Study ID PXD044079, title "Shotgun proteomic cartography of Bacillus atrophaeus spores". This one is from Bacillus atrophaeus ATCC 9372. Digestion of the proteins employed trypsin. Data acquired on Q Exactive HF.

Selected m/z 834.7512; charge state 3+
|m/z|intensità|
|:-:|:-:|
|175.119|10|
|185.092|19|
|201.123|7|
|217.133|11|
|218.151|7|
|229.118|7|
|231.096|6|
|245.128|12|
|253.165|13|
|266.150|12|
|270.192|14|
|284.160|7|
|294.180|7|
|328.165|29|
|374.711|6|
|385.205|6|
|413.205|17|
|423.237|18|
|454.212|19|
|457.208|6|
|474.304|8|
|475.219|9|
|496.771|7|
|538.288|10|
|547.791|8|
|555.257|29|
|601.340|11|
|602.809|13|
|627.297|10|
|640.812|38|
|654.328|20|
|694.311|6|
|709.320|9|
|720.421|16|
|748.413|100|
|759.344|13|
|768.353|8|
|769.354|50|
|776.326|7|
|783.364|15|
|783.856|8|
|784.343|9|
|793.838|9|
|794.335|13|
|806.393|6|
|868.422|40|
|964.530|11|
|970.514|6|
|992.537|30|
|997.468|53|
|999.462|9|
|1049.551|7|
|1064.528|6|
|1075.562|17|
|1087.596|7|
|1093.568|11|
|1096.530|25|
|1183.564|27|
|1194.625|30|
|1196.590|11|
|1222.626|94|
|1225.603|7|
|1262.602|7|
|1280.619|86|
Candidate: LRPSFFPFTEPSVEVDVTC(+57.02)FK
Estimated confidence: 99%
Also possible: none
Calculated monoisotopic mass: 2501.2301 Da
Precursor mass error: +0.7 ppm
Explained intensity: 79%
Backbone bonds with an ion: 15 of 20
Protein: Phenylalanine--tRNA ligase alpha subunit (pheS, A0ABN3ZGE0)
Protein positions: 247-267
Organism: Bacillus atrophaeus
Peak identities: 175.119 b3-H2O++; 185.092 PS internal; 201.123 VT internal; 217.133 FP-CO internal; 229.118 VE internal; 231.096 TE internal; 245.128 FP internal; 253.165 b2-NH3+; 266.150 PSV-H2O internal; 270.192 b2+; 284.160 PSV internal; 294.180 y2+; 374.711 b6++; 413.205 EPSV internal; 423.237 b7++; 454.212 y3+; 475.219 PFTE internal; 496.771 b8++; 538.288 b9-H2O++; 555.257 y4+; 601.340 b5+; 602.809 b10-H2O++; 627.297 PSVEVD internal; 640.812 y11++; 654.328 y5+; 720.421 a6+; 748.413 b6+; 769.354 y6+; 868.422 y7+; 992.537 b8+; 997.468 y8+; 1075.562 b9-H2O+; 1096.530 y9+; 1183.564 y10+; 1194.625 a10+; 1222.626 b10+; 1262.602 y11-H2O+; 1280.619 y11+